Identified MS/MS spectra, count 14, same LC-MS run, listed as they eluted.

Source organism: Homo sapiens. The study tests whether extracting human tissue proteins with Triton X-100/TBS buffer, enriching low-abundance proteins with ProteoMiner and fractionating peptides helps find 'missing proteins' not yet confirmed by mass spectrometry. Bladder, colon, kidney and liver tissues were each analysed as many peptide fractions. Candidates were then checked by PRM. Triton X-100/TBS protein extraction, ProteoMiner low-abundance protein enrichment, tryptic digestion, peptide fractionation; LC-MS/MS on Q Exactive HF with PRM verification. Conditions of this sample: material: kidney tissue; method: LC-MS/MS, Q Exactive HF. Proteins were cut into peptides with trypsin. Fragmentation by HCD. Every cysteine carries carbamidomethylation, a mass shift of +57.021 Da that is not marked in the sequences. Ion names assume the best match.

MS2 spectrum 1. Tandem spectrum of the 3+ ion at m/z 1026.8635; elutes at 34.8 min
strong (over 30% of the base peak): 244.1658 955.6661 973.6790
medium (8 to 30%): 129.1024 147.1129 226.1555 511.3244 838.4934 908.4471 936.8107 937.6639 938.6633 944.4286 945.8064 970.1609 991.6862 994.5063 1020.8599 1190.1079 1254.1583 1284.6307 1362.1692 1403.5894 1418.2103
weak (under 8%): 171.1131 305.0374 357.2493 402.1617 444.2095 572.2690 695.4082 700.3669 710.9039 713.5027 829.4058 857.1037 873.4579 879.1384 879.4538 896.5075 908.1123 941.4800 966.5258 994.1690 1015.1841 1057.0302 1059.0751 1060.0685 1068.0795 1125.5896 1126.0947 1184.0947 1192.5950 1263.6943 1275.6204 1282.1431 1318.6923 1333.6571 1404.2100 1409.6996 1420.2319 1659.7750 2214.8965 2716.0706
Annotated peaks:
147.1129 y1 +K
244.1658 y2 +P
357.2493 y3 +L
511.3244 y5 +PG
695.4082 y7 +PS
966.5258 y10 +PSS
1263.6943 y13 +PSL
838.4934 y16++ +KKR
1068.0795 y20++
1125.5896 y21++ +D
1190.1079 y22++ +E
1254.1583 y23++ +K
970.1609 y27+++
171.1131 b2 +VA
444.2095 b5 +SGE
572.2690 b6 +Q
700.3669 b7 +K
829.4058 b8 +E
944.4286 b9 +D
1403.5894 b13
1659.7750 b15 +KK
908.4471 b16++ +R
1057.0302 b19++ +PSL
1192.5950 b22++ +PSS
1284.6307 b24++ +PS
1418.2103 b27++ +PGL
129.1024 y1-H2O
226.1555 y2-H2O
1059.0751 y20-H2O++
1275.6204 b24-H2O++
1409.6996 b27-NH3++
1020.8599 p-H2O+++
402.1617 SGEQ internal
1126.0947 y21++ iso1
Best match: VASGEQKEDQSEDKKRPSLPSSPSPGLPK (prob. 0.99)
Modified residues: none | Theoretical neutral mass: 3077.5629 Da | Precursor error: +1.9 ppm | Share of listed intensity explained: 63% | Backbone bonds with an ion: 15 of 28 | Protein's organism: Homo sapiens

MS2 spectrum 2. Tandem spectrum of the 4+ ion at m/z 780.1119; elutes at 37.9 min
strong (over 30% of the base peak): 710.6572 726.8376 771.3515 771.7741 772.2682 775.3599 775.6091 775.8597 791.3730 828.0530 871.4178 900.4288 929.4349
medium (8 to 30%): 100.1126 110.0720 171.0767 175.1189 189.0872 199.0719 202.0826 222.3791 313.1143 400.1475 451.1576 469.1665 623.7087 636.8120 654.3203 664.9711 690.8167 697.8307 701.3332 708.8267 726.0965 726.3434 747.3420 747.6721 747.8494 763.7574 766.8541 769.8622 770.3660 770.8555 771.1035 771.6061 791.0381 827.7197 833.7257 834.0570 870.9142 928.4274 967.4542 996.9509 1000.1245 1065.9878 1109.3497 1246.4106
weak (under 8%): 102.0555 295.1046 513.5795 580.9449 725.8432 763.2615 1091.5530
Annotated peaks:
175.1189 y1 +R
636.8120 y11++
701.3332 y12++ +E
769.8622 y13++ +H
513.5795 y13+++
870.9142 y15++ +TT
580.9449 y15+++
928.4274 y16++ +D
996.9509 y17++ +H
664.9711 y17+++
710.6572 y18+++ +H
791.0381 y20+++ +LQ
833.7257 y21+++ +Q
871.4178 y22+++ +L
900.4288 y23+++ +S
929.4349 y24+++ +S
967.4542 y25+++ +N
725.8432 y25++++
199.0719 b2-H2O
313.1143 b3-H2O
400.1475 b4-H2O
102.0555 a1
189.0872 a2
775.3599 p-H2O++++
775.6091 p-NH3++++
110.0720 H immonium
726.0965 y25++++ iso1
726.3434 y25++++ iso2
770.3660 y13++ iso1
775.8597 p-NH3++++ iso1
791.3730 y20+++ iso1
834.0570 y21+++ iso1
Best match: ESNSSLQLQHHDTTHEAATYGSMRPYR picked at isotope +1 (prob. 0.90)
Modified residues: none | Theoretical neutral mass: 3115.4166 Da | Share of listed intensity explained: 54% | Backbone bonds with an ion: 14 of 26 | Protein's organism: Homo sapiens

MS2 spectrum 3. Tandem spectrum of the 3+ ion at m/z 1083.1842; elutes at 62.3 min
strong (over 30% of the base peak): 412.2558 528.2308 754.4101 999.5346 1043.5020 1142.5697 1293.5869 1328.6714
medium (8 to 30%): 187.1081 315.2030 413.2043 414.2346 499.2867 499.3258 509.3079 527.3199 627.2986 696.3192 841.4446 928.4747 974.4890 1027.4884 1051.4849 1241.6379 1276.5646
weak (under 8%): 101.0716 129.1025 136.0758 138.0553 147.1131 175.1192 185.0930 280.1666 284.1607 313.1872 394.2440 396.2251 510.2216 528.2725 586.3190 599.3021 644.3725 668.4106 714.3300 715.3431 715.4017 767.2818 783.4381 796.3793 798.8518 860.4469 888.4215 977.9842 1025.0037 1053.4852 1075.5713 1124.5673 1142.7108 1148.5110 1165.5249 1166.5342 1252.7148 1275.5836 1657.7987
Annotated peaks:
147.1131 y1 +K
315.2030 y3 +PA
412.2558 y4 +P
499.2867 y5 +S
586.3190 y6 +S
754.4101 y8 +PA
841.4446 y9 +S
928.4747 y10 +S
1043.5020 y11 +D
1142.5697 y12 +V
1241.6379 y13 +V
1328.6714 y14 +S
1657.7987 y17 +DDV
977.9842 y20++ +PSL
313.1872 b3 +LAQ
414.2346 b4 +T
527.3199 b5 +L
888.4215 b8 +SCN
1051.4849 b9 +Y
1165.5249 b10 +N
1293.5869 b11 +Q
129.1025 y1-H2O
394.2440 y4-H2O
1124.5673 y12-H2O
396.2251 b4-H2O
509.3079 b5-H2O
1148.5110 b10-NH3
1275.5836 b11-H2O
1276.5646 b11-NH3
499.3258 a5
185.0930 PS internal
187.1081 VS internal
413.2043 PSLD internal
528.2308 PSLDD internal
627.2986 PSLDDV internal
101.0716 Q immonium
136.0758 Y immonium
1166.5342 b10 iso1
Best match: LAQTLSCNYNQPSLDDVSVVDSSPASSPPAK (prob. 0.99)
Modified residues: only the fixed ones | Theoretical neutral mass: 3246.5351 Da | Precursor error: -1.3 ppm | Share of listed intensity explained: 78% | Backbone bonds with an ion: 20 of 30 | Protein's organism: Homo sapiens

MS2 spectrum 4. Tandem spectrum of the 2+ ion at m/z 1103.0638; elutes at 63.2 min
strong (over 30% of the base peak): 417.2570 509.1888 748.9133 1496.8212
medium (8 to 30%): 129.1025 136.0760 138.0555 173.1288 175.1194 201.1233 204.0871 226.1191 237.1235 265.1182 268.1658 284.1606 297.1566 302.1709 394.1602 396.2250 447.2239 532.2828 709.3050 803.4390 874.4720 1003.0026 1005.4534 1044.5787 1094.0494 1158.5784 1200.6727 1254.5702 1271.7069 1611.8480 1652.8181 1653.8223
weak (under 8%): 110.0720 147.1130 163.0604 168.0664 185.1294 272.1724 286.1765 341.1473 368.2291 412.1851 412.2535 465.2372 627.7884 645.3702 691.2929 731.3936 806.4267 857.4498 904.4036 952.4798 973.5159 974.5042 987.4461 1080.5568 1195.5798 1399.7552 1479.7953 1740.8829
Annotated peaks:
147.1130 y1 +K
417.2570 y3 +NR
532.2828 y4 +D
645.3702 y5 +L
803.4390 y7 +SA
874.4720 y8 +A
1044.5787 y10 +GL
1200.6727 y12 +VG
1271.7069 y13 +A
1399.7552 y14 +Q
1496.8212 y15 +P
748.9133 y15++
1611.8480 y16 +D
806.4267 y16++
1740.8829 y17 +E
952.4798 y18++ +Y
1003.0026 y19++ +T
201.1233 b2 +TV
302.1709 b3 +T
465.2372 b4 +Y
709.3050 b6 +ED
1005.4534 b9 +PQA
129.1025 y1-H2O
857.4498 y8-NH3
1479.7953 y15-NH3
284.1606 b3-H2O
447.2239 b4-H2O
691.2929 b6-H2O
987.4461 b9-H2O
173.1288 a2
1094.0494 p-H2O++
185.1294 LA internal
226.1191 PQ internal
237.1235 TY-CO internal
265.1182 TY internal
297.1566 PQA internal
341.1473 DPQ internal
394.1602 TYE internal
396.2250 PQAV internal
412.1851 DPQA internal
509.1888 TYED internal
136.0760 Y immonium
Best match: TVTYEDPQAVGGLASALDNRK (prob. 0.99)
Modified residues: none | Theoretical neutral mass: 2204.1073 Da | Precursor error: +2.6 ppm | Share of listed intensity explained: 79% | Backbone bonds with an ion: 15 of 20 | Protein's organism: Homo sapiens

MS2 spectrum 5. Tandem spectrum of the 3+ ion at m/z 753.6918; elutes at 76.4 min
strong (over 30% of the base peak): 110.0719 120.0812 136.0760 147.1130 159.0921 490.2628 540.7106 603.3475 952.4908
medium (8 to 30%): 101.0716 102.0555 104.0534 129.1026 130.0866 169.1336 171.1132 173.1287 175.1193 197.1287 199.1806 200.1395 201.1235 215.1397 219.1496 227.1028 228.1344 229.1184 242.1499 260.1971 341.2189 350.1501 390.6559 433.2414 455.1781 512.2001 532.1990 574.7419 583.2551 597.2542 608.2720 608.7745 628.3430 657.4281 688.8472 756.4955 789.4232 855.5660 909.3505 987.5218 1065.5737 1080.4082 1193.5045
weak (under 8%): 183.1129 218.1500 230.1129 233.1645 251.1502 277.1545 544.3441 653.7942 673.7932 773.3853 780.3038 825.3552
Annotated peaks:
147.1130 y1 +K
218.1500 y2 +A
433.2414 y4 +TN
490.2628 y5 +G
603.3475 y6 +I
789.4232 y7 +W
952.4908 y8 +Y
1065.5737 y9 +I
780.3038 b6
390.6559 b6++
909.3505 b7 +E
455.1781 b7++
512.2001 b8++ +N
1080.4082 b9 +G
540.7106 b9++
1193.5045 b10 +I
597.2542 b10++
653.7942 b11++ +I
129.1026 y1-H2O
130.0866 y1-NH3
200.1395 y2-H2O
201.1235 y2-NH3
532.1990 b9-NH3++
171.1132 GI internal
277.1545 IY internal
350.1501 YW internal
101.0716 Q immonium
102.0555 E immonium
110.0719 H immonium
120.0812 F immonium
136.0760 Y immonium
159.0921 W immonium
Best match: HQHDFDENGIIYWIGTNAK picked at isotope +1 (prob. 0.90)
Modified residues: none | Theoretical neutral mass: 2257.0552 Da | Share of listed intensity explained: 67% | Backbone bonds with an ion: 12 of 18 | Protein's organism: Homo sapiens

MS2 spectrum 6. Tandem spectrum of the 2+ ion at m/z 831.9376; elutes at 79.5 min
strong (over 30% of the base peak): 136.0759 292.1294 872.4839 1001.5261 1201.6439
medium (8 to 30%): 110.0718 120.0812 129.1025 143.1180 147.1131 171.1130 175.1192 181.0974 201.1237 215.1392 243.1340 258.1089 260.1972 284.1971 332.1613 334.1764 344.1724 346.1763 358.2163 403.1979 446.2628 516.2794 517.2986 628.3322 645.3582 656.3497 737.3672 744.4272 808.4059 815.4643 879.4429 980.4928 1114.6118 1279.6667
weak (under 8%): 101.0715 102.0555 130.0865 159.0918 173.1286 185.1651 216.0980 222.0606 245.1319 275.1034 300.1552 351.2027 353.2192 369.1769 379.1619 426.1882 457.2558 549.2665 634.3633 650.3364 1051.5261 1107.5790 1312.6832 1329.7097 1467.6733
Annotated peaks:
147.1131 y1 +K
260.1972 y2 +L
446.2628 y4 +GQ[+0.9840]
517.2986 y5 +A
645.3582 y6 +Q
744.4272 y7 +V
815.4643 y8 +A
872.4839 y9 +G
1001.5261 y10 +E
1114.6118 y11 +L
1201.6439 y12 +S
1329.7097 y13 +Q
171.1130 b2 +GI
334.1764 b3 +Y
549.2665 b5 +QS
129.1025 y1-H2O
130.0865 y1-NH3
628.3322 y6-NH3
1312.6832 y13-NH3
656.3497 y13-H2O++
143.1180 a2
173.1286 SL-CO internal
201.1237 SL internal
215.1392 LE-CO internal
216.0980 QS internal
243.1340 LE internal
258.1089 EGA internal
292.1294 YQ internal
300.1552 LEG internal
379.1619 YQS internal
101.0715 Q immonium
102.0555 E immonium
136.0759 Y immonium
Best match: GIYQSLEGAVQAGQ[+0.9840]LK (prob. 0.99)
Modified residues: deamidation on Q14 | Theoretical neutral mass: 1661.8625 Da | Precursor error: -1.1 ppm | Share of listed intensity explained: 67% | Backbone bonds with an ion: 13 of 15 | Protein's organism: Homo sapiens

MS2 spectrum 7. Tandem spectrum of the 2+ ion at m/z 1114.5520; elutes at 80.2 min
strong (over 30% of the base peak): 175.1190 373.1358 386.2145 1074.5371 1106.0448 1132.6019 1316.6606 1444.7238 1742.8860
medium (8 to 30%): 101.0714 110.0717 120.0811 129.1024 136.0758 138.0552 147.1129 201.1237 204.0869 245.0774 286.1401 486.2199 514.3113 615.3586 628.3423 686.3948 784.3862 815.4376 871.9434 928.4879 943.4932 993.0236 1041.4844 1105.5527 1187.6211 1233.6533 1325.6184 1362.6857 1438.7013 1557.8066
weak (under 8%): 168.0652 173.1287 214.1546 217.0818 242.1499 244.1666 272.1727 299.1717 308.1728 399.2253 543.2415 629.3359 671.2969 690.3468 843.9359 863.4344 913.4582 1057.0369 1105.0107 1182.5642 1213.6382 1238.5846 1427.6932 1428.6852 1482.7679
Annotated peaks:
175.1190 y1 +R
386.2145 y3 +PN
514.3113 y4 +K
615.3586 y5 +T
686.3948 y6 +A
815.4376 y7 +E
943.4932 y8 +Q
1074.5371 y9 +M
1187.6211 y10 +L
1316.6606 y11 +E
1444.7238 y12 +Q
1557.8066 y13 +L
1742.8860 y15 +GQ
871.9434 y15++
928.4879 y16++ +I
1057.0369 y18++ +EQ
245.0774 b2 +DE
373.1358 b3 +Q
486.2199 b4 +I
543.2415 b5 +G
671.2969 b6 +Q
784.3862 b7 +L
1041.4844 b9 +QE
1427.6932 y12-NH3
863.4344 y15-NH3++
217.0818 a2
1105.5527 p-H2O++
1106.0448 p-NH3++
214.1546 QI-CO internal
242.1499 QI internal
299.1717 QIG internal
101.0714 Q immonium
1428.6852 y12-NH3 iso1
Best match: DEQIGQLQELMQEATKPNR (prob. 0.99)
Modified residues: none | Theoretical neutral mass: 2227.0903 Da | Precursor error: -0.4 ppm | Share of listed intensity explained: 69% | Backbone bonds with an ion: 17 of 18 | Protein's organism: Homo sapiens

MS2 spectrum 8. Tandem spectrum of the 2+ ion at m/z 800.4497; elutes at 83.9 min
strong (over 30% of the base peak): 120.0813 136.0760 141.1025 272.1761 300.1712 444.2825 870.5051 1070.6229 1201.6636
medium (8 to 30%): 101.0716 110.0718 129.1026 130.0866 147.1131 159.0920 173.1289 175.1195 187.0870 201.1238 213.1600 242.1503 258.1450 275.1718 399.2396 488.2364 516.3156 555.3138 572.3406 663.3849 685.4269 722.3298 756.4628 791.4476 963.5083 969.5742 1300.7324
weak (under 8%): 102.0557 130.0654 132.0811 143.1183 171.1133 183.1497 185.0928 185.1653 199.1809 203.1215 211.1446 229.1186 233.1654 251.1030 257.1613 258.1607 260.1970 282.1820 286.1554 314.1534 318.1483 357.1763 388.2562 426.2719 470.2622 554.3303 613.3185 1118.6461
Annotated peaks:
147.1131 y1 +K
260.1970 y2 +I
444.2825 y4 +PS
572.3406 y5 +Q
685.4269 y6 +L
756.4628 y7 +A
870.5051 y8 +N
969.5742 y9 +V
1070.6229 y10 +T
1201.6636 y11 +M
1300.7324 y12 +V
300.1712 b2 +LW
399.2396 b3 +V
129.1026 y1-H2O
130.0866 y1-NH3
426.2719 y4-H2O
554.3303 y5-H2O
555.3138 y5-NH3
613.3185 b5-H2O
272.1761 a2
791.4476 p-H2O++
173.1289 TV-CO internal
185.0928 PS internal
201.1238 TV internal
242.1503 LQ internal
258.1607 WV-CO internal
286.1554 WV internal
101.0716 Q immonium
159.0920 W immonium
Best match: LWVMTVNALQPSIK (prob. 0.99)
Modified residues: none | Theoretical neutral mass: 1598.8854 Da | Precursor error: -0.4 ppm | Share of listed intensity explained: 62% | Backbone bonds with an ion: 11 of 13 | Protein's organism: Homo sapiens

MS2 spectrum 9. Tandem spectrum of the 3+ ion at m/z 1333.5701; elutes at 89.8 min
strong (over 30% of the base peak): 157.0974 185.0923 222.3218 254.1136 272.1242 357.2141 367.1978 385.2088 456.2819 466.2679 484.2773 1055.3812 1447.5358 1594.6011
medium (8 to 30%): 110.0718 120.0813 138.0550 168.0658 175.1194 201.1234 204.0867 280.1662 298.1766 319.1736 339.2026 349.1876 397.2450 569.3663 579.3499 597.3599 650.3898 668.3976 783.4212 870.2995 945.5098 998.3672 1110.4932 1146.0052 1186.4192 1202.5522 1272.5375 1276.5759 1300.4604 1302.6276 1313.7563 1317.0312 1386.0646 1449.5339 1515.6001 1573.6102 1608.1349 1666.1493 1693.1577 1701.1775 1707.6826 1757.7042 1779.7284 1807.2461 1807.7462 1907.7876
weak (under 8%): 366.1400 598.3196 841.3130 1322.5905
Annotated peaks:
175.1194 y1 +R
319.1736 y3 +GS
870.2995 y7
998.3672 y8 +Q
1055.3812 y9 +G
1186.4192 y10 +M
1300.4604 y11 +N
1447.5358 y12 +F
1594.6011 y13 +F
1707.6826 y14 +L
1907.7876 y16 +EA
1608.1349 y27++
1701.1775 y29++ +AD
1757.7042 y30++ +L
1807.2461 y31++ +V
185.0923 b2 +SP
272.1242 b3 +S
385.2088 b4 +I
484.2773 b5 +V
597.3599 b6 +L
668.3976 b7 +A
783.4212 b8 +D
1110.4932 b20++
1146.0052 b21++ +A
1202.5522 b22++ +L
254.1136 b3-H2O
367.1978 b4-H2O
466.2679 b5-H2O
579.3499 b6-H2O
650.3898 b7-H2O
157.0974 a2
357.2141 a4
456.2819 a5
569.3663 a6
201.1234 SI internal
280.1662 PSI-H2O internal
298.1766 PSI internal
397.2450 PSIV internal
110.0718 H immonium
120.0813 F immonium
1807.7462 y31++ iso1
Best match: SPSIVLADADMEHAVEQCHEALFFNMGQCCCAGSR picked at isotope +1 (prob. 0.90)
Modified residues: only the fixed ones | Theoretical neutral mass: 3996.6780 Da | Share of listed intensity explained: 76% | Backbone bonds with an ion: 19 of 34 | Protein's organism: Homo sapiens

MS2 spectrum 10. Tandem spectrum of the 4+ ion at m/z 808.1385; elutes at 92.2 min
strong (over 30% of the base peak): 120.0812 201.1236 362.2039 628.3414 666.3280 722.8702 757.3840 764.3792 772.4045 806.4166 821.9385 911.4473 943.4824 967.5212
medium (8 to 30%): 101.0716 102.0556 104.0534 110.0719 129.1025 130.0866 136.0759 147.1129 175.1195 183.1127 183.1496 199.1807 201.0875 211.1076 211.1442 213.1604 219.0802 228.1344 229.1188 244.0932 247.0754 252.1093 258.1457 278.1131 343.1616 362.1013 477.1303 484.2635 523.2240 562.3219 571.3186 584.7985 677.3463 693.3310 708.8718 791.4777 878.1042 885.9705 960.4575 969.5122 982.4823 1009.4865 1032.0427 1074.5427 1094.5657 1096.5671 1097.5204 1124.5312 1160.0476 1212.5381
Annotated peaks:
147.1129 y1 +K
362.2039 y3 +SQ
562.3219 y5 +SL
677.3463 y6 +D
764.3792 y7 +S
911.4473 y8 +F
982.4823 y9 +A
1097.5204 y10 +D
1212.5381 y11 +D
252.1093 b2 +HN
523.2240 b5 +GVD
693.3310 b7 +GL
806.4166 b8 +I
584.7985 b11++ +PHQ
666.3280 b12++ +Y
722.8702 b13++ +I
772.4045 b14++ +V
821.9385 b15++ +V
885.9705 b16++ +Q
943.4824 b17++ +D
129.1025 y1-H2O
130.0866 y1-NH3
258.1457 y2-NH3
183.1127 SL-H2O internal
183.1496 IP-CO internal
201.1236 SL internal
211.1442 IP internal
213.1604 IV internal
219.0802 DM-CO internal
228.1344 VQ internal
244.0932 QD internal
247.0754 DM internal
343.1616 VQD internal
362.1013 DMD internal
477.1303 DMDD internal
101.0716 Q immonium
104.0534 M immonium
110.0719 H immonium
120.0812 F immonium
136.0759 Y immonium
Best match: HNGVDGLIPHQYIVVQDMDDAFSDSLSQK picked at isotope +1 (prob. 0.90)
Modified residues: none | Theoretical neutral mass: 3227.5193 Da | Share of listed intensity explained: 71% | Backbone bonds with an ion: 20 of 28 | Protein's organism: Homo sapiens

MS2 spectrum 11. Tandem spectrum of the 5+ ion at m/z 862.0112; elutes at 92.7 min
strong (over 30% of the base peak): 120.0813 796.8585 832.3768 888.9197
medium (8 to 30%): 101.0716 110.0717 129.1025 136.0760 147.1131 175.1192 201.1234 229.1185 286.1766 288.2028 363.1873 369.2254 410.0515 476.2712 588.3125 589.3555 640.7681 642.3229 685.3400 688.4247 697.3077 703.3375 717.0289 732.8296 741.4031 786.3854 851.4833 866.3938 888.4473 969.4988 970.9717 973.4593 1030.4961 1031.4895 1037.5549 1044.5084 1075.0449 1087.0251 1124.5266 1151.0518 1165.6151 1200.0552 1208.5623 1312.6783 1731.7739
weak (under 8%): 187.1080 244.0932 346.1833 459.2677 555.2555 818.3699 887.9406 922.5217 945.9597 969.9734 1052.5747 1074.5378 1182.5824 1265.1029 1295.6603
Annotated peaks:
175.1192 y1 +R
346.1833 y3 +GN
459.2677 y4 +L
588.3125 y5 +E
703.3375 y6 +D
866.3938 y7 +Y
1731.7739 y15
973.4593 y17++ +TL
1087.0251 y19++ +NI
1151.0518 y21++ +GA
1208.5623 y22++ +D
1265.1029 y23++ +I
640.7681 b12++
697.3077 b13++ +L
732.8296 b14++ +A
796.8585 b15++ +Q
832.3768 b16++ +A
555.2555 b16+++
888.9197 b17++ +I
1031.4895 b20++ +IDG
1200.0552 y22-NH3++
201.1234 ID-CO internal
229.1185 ID internal
244.0932 DGA internal
286.1766 ALT internal
101.0716 Q immonium
110.0717 H immonium
120.0813 F immonium
136.0760 Y immonium
Best match: AAAHAFESNDHELAQAIIDGANITLPHGALTECYDELGNR picked at isotope +1 (prob. 0.90)
Modified residues: only the fixed ones | Theoretical neutral mass: 4304.0193 Da | Share of listed intensity explained: 56% | Backbone bonds with an ion: 18 of 39 | Protein's organism: Homo sapiens

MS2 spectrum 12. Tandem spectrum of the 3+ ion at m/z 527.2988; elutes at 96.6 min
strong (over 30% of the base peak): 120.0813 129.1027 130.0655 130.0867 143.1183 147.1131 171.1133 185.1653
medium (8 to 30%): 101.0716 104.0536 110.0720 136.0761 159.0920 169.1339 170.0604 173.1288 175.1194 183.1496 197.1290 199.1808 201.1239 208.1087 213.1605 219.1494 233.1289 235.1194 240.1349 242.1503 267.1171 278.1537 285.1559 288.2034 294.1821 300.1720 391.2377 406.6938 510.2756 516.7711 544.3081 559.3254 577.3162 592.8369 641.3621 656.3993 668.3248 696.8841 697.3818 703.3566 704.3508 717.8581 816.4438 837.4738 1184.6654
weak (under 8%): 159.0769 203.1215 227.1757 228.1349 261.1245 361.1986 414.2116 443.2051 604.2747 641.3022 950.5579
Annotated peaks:
147.1131 y1 +K
278.1537 y2 +M
391.2377 y3 +L
577.3162 y4 +W
837.4738 y6 +FL
950.5579 y7 +L
544.3081 y8++ +H
1184.6654 y9 +P
592.8369 y9++
641.3621 y10++ +P
171.1133 b2 +AV
129.1027 y1-H2O
130.0867 y1-NH3
261.1245 y2-NH3
696.8841 y11-NH3++
143.1183 a2
228.1349 VQ internal
235.1194 PH internal
300.1720 LW internal
101.0716 Q immonium
104.0536 M immonium
110.0720 H immonium
120.0813 F immonium
159.0920 W immonium
697.3818 y11-NH3++ iso1
Best match: AVQPPHLFLWLMK (prob. 0.99)
Modified residues: none | Theoretical neutral mass: 1578.8745 Da | Precursor error: +0.1 ppm | Share of listed intensity explained: 55% | Backbone bonds with an ion: 10 of 12 | Protein's organism: Homo sapiens

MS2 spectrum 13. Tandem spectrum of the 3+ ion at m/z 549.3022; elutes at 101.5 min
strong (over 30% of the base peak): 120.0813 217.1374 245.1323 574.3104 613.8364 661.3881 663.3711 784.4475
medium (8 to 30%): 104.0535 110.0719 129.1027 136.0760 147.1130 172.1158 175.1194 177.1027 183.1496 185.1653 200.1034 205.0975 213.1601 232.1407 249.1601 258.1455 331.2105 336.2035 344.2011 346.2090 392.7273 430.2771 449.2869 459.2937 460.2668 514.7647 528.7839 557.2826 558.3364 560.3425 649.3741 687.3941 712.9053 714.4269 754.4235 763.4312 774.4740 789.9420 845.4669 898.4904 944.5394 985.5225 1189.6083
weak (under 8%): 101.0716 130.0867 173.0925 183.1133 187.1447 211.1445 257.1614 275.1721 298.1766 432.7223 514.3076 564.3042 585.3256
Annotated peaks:
175.1194 y1 +R
460.2668 y3 +WV
574.3104 y4 +N
687.3941 y5 +I
784.4475 y6 +P
392.7273 y6++
898.4904 y7 +N
985.5225 y8 +S
1189.6083 y10 +GF
245.1323 b2 +MI
344.2011 b3 +V
514.3076 b5 +LG
257.1614 y2-NH3
557.2826 y4-NH3
217.1374 a2
177.1027 GF-CO internal
183.1496 PI-CO internal
185.1653 IV-CO internal
205.0975 GF internal
211.1445 PI internal
213.1601 IV internal
104.0535 M immonium
120.0813 F immonium
Best match: MIVLGFSNPINWVR (prob. 0.99)
Modified residues: none | Theoretical neutral mass: 1644.8810 Da | Precursor error: +2.3 ppm | Share of listed intensity explained: 55% | Backbone bonds with an ion: 11 of 13 | Protein's organism: Homo sapiens

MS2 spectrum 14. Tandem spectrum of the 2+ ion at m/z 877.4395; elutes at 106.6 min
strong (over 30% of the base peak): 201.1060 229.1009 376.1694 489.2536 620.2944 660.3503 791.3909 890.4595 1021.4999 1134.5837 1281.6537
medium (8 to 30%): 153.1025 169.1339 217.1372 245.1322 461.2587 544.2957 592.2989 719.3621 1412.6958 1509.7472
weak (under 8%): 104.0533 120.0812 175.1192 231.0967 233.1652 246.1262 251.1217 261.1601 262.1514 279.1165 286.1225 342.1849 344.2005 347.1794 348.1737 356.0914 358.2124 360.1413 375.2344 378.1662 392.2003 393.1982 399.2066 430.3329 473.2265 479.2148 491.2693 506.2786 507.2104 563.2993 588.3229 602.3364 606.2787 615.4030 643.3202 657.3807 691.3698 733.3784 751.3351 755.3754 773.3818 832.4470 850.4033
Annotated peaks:
175.1192 y1 +R
262.1514 y2 +S
375.2344 y3 +I
506.2786 y4 +M
563.2993 y5 +G
660.3503 y6 +P
791.3909 y7 +M
890.4595 y8 +V
1021.4999 y9 +M
1134.5837 y10 +I
1281.6537 y11 +F
1412.6958 y12 +M
1509.7472 y13 +P
755.3754 y13++
245.1322 b2 +LM
342.1849 b3 +P
473.2265 b4 +M
620.2944 b5 +F
733.3784 b6 +I
358.2124 y3-NH3
489.2536 y4-NH3
643.3202 y6-NH3
773.3818 y7-H2O
217.1372 a2
592.2989 a5
201.1060 MP-CO internal
229.1009 MP internal
233.1652 FI-CO internal
251.1217 MF-CO internal
261.1601 FI internal
279.1165 MF internal
286.1225 MPG internal
344.2005 IMV internal
360.1413 MPM internal
376.1694 PMF internal
392.2003 MFI internal
399.2066 PGMI internal
491.2693 FIMV internal
507.2104 MPMF internal
719.3621 PMFIMV internal
104.0533 M immonium
120.0812 F immonium
Best match: LMPMFIMVMPGMISR (prob. 0.99)
Modified residues: none | Theoretical neutral mass: 1752.8621 Da | Precursor error: +1.3 ppm | Share of listed intensity explained: 87% | Backbone bonds with an ion: 13 of 14 | Protein's organism: Homo sapiens